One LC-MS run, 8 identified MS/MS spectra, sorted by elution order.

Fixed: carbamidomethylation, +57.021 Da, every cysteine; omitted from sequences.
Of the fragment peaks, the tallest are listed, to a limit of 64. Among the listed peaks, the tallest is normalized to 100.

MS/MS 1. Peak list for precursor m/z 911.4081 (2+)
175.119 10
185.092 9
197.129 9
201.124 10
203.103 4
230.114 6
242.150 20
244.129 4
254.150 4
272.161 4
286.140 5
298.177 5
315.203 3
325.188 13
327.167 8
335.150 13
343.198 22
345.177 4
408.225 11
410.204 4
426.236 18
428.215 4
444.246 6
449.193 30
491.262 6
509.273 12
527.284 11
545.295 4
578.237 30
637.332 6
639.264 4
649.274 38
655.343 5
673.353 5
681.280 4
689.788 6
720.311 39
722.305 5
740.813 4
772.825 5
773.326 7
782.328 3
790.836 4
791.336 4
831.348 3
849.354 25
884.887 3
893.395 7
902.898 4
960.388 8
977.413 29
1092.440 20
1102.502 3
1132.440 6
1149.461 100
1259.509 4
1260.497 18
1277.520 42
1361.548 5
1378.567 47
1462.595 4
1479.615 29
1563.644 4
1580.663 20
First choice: AAVTTTQGDQEAAENCR (secure)
Mods: only the fixed ones
Cleavages seen: 14 of 16
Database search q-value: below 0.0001
Order taken from the database: A1-V3
What each peak is:
| m/z | ion |
|---|---|
| 175.119 | y_1 |
| 335.150 | y_2 |
| 449.193 | y_3 |
| 578.237 | y_4 |
| 649.274 | y_5 |
| 720.311 | y_6 |
| 849.354 | y_7 |
| 977.413 | y_8 |
| 1092.440 | y_9 |
| 1149.461 | y_10 |
| 1277.520 | y_11 |
| 639.264 | y_11^2+ |
| 1378.567 | y_12 |
| 689.788 | y_12^2+ |
| 1479.615 | y_13 |
| 1580.663 | y_14 |
| 790.836 | y_14^2+ |
| 242.150 | b_3 |
| 343.198 | b_4 |
| 444.246 | b_5 |
| 545.295 | b_6 |
| 673.353 | b_7 |
| 1102.502 | b_11 |
| 831.348 | y_7-H2O |
| 960.388 | y_8-NH3 |
| 1132.440 | y_10-NH3 |
| 1259.509 | y_11-H2O |
| 1260.497 | y_11-NH3 |
| 1361.548 | y_12-NH3 |
| 681.280 | y_12-NH3^2+ |
| 1462.595 | y_13-NH3 |
| 1563.644 | y_14-NH3 |
| 782.328 | y_14-NH3^2+ |
| 325.188 | b_4-H2O |
| 426.236 | b_5-H2O |
| 527.284 | b_6-H2O |
| 655.343 | b_7-H2O |
| 315.203 | a_4 |
| 902.898 | p-NH3^2+ |
| 185.092 | TT-H2O internal |
| 201.124 | VT internal |
| 203.103 | TT internal |
| 230.114 | TQ internal |
| 254.150 | AVT-H2O internal |
| 272.161 | AVT internal |
| 791.336 | y_14^2+ 13C |

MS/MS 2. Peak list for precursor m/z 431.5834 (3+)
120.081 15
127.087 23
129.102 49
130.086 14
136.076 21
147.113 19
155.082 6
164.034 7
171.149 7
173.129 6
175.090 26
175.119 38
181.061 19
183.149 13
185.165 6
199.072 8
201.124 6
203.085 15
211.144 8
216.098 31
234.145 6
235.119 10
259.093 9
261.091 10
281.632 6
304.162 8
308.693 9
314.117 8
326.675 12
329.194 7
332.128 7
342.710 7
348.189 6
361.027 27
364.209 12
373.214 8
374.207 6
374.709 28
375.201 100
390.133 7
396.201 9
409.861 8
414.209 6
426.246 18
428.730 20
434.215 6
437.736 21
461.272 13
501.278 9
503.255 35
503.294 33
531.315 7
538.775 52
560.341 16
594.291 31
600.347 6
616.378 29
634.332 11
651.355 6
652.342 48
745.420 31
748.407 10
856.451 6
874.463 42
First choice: VPHTQAVVLNSK (probable)
Mods: none
Cleavages seen: 6 of 11
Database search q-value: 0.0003
Order taken from the database: V1-A6
What each peak is:
| m/z | ion |
|---|---|
| 147.113 | y_1 |
| 234.145 | y_2 |
| 348.189 | y_3 |
| 461.272 | y_4 |
| 560.341 | y_5 |
| 634.332 | b_6 |
| 129.102 | y_1-H2O |
| 130.086 | y_1-NH3 |
Probable second peptide in the scan: SQAMEELKAER/3 at m/z 431.22, with y_1 175.119, b_2 216.098, y_2 304.162, y_3 375.201, y_4 503.294, y_5 616.378, y_6 745.420, y_7 874.463

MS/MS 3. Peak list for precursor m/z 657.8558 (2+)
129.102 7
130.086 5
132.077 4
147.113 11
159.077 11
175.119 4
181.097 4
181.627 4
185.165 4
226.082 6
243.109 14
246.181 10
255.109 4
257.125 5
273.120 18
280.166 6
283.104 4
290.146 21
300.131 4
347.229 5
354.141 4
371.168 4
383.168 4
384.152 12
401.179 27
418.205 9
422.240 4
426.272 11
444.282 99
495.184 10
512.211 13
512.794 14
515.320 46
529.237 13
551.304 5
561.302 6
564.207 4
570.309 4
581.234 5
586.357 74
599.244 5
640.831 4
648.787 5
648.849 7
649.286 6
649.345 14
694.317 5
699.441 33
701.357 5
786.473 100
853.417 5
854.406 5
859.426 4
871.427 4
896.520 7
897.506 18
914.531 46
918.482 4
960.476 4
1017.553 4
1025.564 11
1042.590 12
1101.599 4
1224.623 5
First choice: TGNQQSIAAPTVK (secure)
Mods: none
Cleavages seen: 11 of 12
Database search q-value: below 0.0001
Order taken from the database: T1-G2
What each peak is:
| m/z | ion |
|---|---|
| 147.113 | y_1 |
| 246.181 | y_2 |
| 347.229 | y_3 |
| 444.282 | y_4 |
| 515.320 | y_5 |
| 586.357 | y_6 |
| 699.441 | y_7 |
| 786.473 | y_8 |
| 914.531 | y_9 |
| 1042.590 | y_10 |
| 159.077 | b_2 |
| 273.120 | b_3 |
| 401.179 | b_4 |
| 529.237 | b_5 |
| 871.427 | b_9 |
| 129.102 | y_1-H2O |
| 130.086 | y_1-NH3 |
| 426.272 | y_4-H2O |
| 896.520 | y_9-H2O |
| 897.506 | y_9-NH3 |
| 1025.564 | y_10-NH3 |
| 512.794 | y_10-H2O^2+ |
| 570.309 | y_11-NH3^2+ |
| 255.109 | b_3-H2O |
| 383.168 | b_4-H2O |
| 384.152 | b_4-NH3 |
| 512.211 | b_5-NH3 |
| 599.244 | b_6-NH3 |
| 853.417 | b_9-H2O |
| 854.406 | b_9-NH3 |
| 648.849 | p-H2O^2+ |
| 649.345 | p-NH3^2+ |
| 243.109 | NQ internal |
| 257.125 | QQ internal |
| 300.131 | GNQ internal |
| 371.168 | NQQ internal |

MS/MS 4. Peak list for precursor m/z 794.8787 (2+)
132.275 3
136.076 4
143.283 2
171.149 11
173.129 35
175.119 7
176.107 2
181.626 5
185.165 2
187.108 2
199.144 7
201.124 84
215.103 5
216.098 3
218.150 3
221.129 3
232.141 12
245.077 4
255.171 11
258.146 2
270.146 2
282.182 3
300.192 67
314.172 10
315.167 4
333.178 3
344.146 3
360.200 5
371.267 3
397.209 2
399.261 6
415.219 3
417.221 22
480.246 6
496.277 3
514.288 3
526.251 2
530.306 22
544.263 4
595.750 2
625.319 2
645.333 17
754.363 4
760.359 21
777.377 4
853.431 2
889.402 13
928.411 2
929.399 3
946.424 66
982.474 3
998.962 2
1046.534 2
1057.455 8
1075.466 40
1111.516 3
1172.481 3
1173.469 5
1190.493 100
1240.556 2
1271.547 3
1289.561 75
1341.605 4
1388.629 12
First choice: SLVVDEGEDDLGQGR (secure)
Mods: none
Cleavages seen: 13 of 14
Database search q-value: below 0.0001
Order taken from the database: S1-L2
What each peak is:
| m/z | ion |
|---|---|
| 175.119 | y_1 |
| 232.141 | y_2 |
| 360.200 | y_3 |
| 417.221 | y_4 |
| 530.306 | y_5 |
| 645.333 | y_6 |
| 760.359 | y_7 |
| 889.402 | y_8 |
| 946.424 | y_9 |
| 1075.466 | y_10 |
| 1190.493 | y_11 |
| 595.750 | y_11^2+ |
| 1289.561 | y_12 |
| 1388.629 | y_13 |
| 201.124 | b_2 |
| 300.192 | b_3 |
| 399.261 | b_4 |
| 514.288 | b_5 |
| 928.411 | y_9-H2O |
| 929.399 | y_9-NH3 |
| 1057.455 | y_10-H2O |
| 1172.481 | y_11-H2O |
| 1173.469 | y_11-NH3 |
| 1271.547 | y_12-H2O |
| 282.182 | b_3-H2O |
| 496.277 | b_5-H2O |
| 625.319 | b_6-H2O |
| 173.129 | a_2 |
| 371.267 | a_4 |
| 171.149 | VV-CO internal |
| 187.108 | VD-CO internal |
| 199.144 | VV internal |
| 215.103 | VD internal |
| 245.077 | DE internal |
| 314.172 | VVD internal |
| 344.146 | VDE internal |

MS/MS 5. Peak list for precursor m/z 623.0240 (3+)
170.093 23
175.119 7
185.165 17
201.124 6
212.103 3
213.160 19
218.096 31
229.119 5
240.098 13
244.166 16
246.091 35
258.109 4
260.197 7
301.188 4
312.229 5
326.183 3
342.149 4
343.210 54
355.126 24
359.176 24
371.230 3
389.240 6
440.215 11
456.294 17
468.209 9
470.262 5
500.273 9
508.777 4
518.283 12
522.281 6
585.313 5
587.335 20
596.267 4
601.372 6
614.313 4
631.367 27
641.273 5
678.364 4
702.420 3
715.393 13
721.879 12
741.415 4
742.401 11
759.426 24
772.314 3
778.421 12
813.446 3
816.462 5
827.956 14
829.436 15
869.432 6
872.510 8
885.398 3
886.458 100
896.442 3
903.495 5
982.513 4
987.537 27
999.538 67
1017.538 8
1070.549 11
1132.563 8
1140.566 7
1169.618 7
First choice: VLVLSSVVAGESQKPEPK (secure)
Mods: none
Cleavages seen: 9 of 17
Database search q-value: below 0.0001
Order taken from the database: V1-L2, S6-V7, A9-E11, S12-K14, P15-E16, P17-K18
What each peak is:
| m/z | ion |
|---|---|
| 244.166 | y_2 |
| 470.262 | y_4 |
| 813.446 | y_7 |
| 1070.549 | y_10 |
| 1169.618 | y_11 |
| 585.313 | y_11^2+ |
| 678.364 | y_13^2+ |
| 721.879 | y_14^2+ |
| 778.421 | y_15^2+ |
| 827.956 | y_16^2+ |
| 213.160 | b_2 |
| 312.229 | b_3 |
| 185.165 | a_2 |
Probable second peptide in the scan: NMLGNQMLPAR/2 at m/z 622.82, with y_1 175.119, b_2 246.091, y_3 343.210, b_3 359.176, y_4 456.294, y_5 587.335, y_6 715.393, y_7 829.436, y_8 886.458, y_9 999.538

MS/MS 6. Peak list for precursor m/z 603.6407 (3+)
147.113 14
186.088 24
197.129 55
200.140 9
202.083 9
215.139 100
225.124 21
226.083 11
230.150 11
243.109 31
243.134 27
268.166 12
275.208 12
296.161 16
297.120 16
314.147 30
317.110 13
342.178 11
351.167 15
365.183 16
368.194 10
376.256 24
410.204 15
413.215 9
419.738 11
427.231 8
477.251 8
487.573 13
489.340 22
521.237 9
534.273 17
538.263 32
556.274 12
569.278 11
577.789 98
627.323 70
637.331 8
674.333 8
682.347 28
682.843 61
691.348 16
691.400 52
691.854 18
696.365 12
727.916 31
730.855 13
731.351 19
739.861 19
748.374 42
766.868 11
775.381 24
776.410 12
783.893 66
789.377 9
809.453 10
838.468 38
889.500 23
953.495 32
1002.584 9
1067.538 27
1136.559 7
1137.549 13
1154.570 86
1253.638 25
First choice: ELANQVSNDFSDITKK (secure)
Mods: none
Cleavages seen: 13 of 15
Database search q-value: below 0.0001
Order taken from the database: E1-L2, S11-D12
What each peak is:
| m/z | ion |
|---|---|
| 147.113 | y_1 |
| 275.208 | y_2 |
| 376.256 | y_3 |
| 489.340 | y_4 |
| 691.400 | y_6 |
| 838.468 | y_7 |
| 419.738 | y_7^2+ |
| 953.495 | y_8 |
| 477.251 | y_8^2+ |
| 1067.538 | y_9 |
| 534.273 | y_9^2+ |
| 1154.570 | y_10 |
| 577.789 | y_10^2+ |
| 1253.638 | y_11 |
| 627.323 | y_11^2+ |
| 691.348 | y_12^2+ |
| 748.374 | y_13^2+ |
| 783.893 | y_14^2+ |
| 243.134 | b_2 |
| 556.274 | b_5 |
| 1136.559 | y_10-H2O |
| 1137.549 | y_10-NH3 |
| 569.278 | y_10-NH3^2+ |
| 682.347 | y_12-H2O^2+ |
| 682.843 | y_12-NH3^2+ |
| 739.861 | y_13-NH3^2+ |
| 775.381 | y_14-NH3^2+ |
| 225.124 | b_2-H2O |
| 296.161 | b_3-H2O |
| 410.204 | b_4-H2O |
| 538.263 | b_5-H2O |
| 637.331 | b_6-H2O |
| 215.139 | a_2 |
| 186.088 | AN internal |
| 202.083 | SN internal |
| 230.150 | TK internal |
| 243.109 | NQ internal |
| 314.147 | ANQ internal |
| 317.110 | SND internal |
| 342.178 | NQV internal |
| 413.215 | ANQV internal |
| 427.231 | LANQ internal |
| 691.854 | y_12^2+ 13C |
Probable second peptide in the scan: DLKPQNLLIDDKGTIK/3 at m/z 604.35, with b_6 696.365, b_7 809.453, y_8 889.500, y_9 1002.584

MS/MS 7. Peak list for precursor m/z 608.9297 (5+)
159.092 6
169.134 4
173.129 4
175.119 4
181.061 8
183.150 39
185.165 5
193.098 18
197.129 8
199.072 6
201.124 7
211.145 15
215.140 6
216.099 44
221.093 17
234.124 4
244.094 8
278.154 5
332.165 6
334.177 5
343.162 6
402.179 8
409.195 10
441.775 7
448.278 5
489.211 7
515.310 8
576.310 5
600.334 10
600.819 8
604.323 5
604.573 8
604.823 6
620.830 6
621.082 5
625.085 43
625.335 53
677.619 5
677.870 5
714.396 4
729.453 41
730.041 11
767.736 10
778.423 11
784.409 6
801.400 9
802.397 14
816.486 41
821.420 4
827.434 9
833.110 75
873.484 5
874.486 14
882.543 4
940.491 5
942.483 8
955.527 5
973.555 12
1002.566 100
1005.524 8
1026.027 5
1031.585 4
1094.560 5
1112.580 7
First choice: GYIPIPVIHEQNITRPAAQPSFHQAQK (probable)
Mods: none
Cleavages seen: 7 of 26
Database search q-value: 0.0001
Order taken from the database: G1-Y2, P4-I5, P6-V7, E10-Q19, P20-K27
What each peak is:
| m/z | ion |
|---|---|
| 942.483 | y_8 |
| 1026.027 | y_18^2+ |
| 1094.560 | y_19^2+ |
| 730.041 | y_19^3+ |
| 767.736 | y_20^3+ |
| 833.110 | y_22^3+ |
| 221.093 | b_2 |
| 334.177 | b_3 |
| 193.098 | a_2 |
Probable second peptide in the scan: SQWSPALTISK/2 at m/z 609.33, with b_2 216.099, b_3 402.179, y_4 448.278, b_4 489.211, y_7 729.453, y_8 816.486, y_9 1002.566

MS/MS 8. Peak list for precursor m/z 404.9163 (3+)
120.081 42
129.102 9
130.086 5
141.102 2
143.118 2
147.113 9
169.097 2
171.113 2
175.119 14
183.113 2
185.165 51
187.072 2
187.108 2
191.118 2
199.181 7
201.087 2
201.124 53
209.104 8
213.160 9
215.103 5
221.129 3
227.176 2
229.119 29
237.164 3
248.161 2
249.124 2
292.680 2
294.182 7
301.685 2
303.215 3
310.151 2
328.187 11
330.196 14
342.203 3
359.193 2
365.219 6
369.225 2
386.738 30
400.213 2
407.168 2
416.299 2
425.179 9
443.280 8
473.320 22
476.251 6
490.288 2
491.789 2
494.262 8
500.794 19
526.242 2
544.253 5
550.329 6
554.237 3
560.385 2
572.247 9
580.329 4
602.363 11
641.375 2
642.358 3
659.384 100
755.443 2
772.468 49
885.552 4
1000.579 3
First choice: LVDLLGEGLKR (secure)
Mods: none
Cleavages seen: 10 of 10
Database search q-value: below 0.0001
Order taken from the database: none
What each peak is:
| m/z | ion |
|---|---|
| 175.119 | y_1 |
| 303.215 | y_2 |
| 416.299 | y_3 |
| 473.320 | y_4 |
| 237.164 | y_4^2+ |
| 602.363 | y_5 |
| 301.685 | y_5^2+ |
| 659.384 | y_6 |
| 330.196 | y_6^2+ |
| 772.468 | y_7 |
| 386.738 | y_7^2+ |
| 885.552 | y_8 |
| 443.280 | y_8^2+ |
| 1000.579 | y_9 |
| 500.794 | y_9^2+ |
| 550.329 | y_10^2+ |
| 213.160 | b_2 |
| 328.187 | b_3 |
| 292.680 | y_5-H2O^2+ |
| 641.375 | y_6-H2O |
| 642.358 | y_6-NH3 |
| 755.443 | y_7-NH3 |
| 491.789 | y_9-H2O^2+ |
| 185.165 | a_2 |
| 143.118 | LG-CO internal |
| 171.113 | LG internal |
| 187.072 | GE internal |
| 187.108 | VD-CO internal |
| 199.181 | LL-CO internal |
| 201.124 | DL-CO internal |
| 215.103 | VD internal |
| 227.176 | LL internal |
| 229.119 | DL internal |
| 342.203 | DLL internal |

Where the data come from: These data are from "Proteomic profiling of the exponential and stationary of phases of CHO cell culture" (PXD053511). The analysed material came from Cricetulus griseus. The peptides come from proteins digested with trypsin. These are HCD spectra acquired on Orbitrap Eclipse.